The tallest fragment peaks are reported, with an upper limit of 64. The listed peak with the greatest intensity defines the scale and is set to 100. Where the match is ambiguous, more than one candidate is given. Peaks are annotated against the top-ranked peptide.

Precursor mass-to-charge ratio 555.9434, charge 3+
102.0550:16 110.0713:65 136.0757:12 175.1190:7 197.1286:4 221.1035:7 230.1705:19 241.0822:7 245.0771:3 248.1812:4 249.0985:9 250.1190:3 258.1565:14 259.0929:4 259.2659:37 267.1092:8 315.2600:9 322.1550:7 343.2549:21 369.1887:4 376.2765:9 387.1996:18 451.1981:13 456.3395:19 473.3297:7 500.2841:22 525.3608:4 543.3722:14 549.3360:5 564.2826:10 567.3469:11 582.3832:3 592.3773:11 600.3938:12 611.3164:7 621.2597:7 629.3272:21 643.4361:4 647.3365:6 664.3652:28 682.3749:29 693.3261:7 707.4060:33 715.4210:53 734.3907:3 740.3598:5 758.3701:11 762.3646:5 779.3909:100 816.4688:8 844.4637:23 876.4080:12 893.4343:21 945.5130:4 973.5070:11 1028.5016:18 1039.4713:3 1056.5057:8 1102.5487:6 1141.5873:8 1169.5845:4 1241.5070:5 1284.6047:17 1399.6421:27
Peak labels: 102.0550 (immonium E); 175.1190 (y1); 230.1705 (intact tag); 258.1565 (y2-CH4SO); 315.2600 (a1); 322.1550 (y2); 343.2549 (b1); 387.1996 (y3-CH4SO); 451.1981 (y3); 456.3395 (b2); 500.2841 (y4-CH4SO); 525.3608 (b3-H2O); 543.3722 (b3); 564.2826 (y4); 582.3832 (b4-H2O); 600.3938 (b4); 629.3272 (y5-CH4SO); 693.3261 (y5); 715.4210 (b5); 758.3701 (y6-CH4SO); 816.4688 (a6); 844.4637 (b6); 945.5130 (a7); 973.5070 (b7); 1102.5487 (b8)
Best hit: (tmt)-ILSGDEEEIEM(ox)R
Probability correct: 99%
Error: -2.8 ppm
Matched intensity: 39%
Bonds covered: 11 of 11
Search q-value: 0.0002

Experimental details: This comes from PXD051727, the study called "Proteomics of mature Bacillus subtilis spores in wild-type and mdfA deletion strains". Sample: Bacillus subtilis PY79. Sample conditions: strain: PY79; material: mature spores; extract: high pH reversed-phase peptide fraction; fraction: 1. Proteolysis was carried out with trypsin. The peptides were measured on Orbitrap Fusion.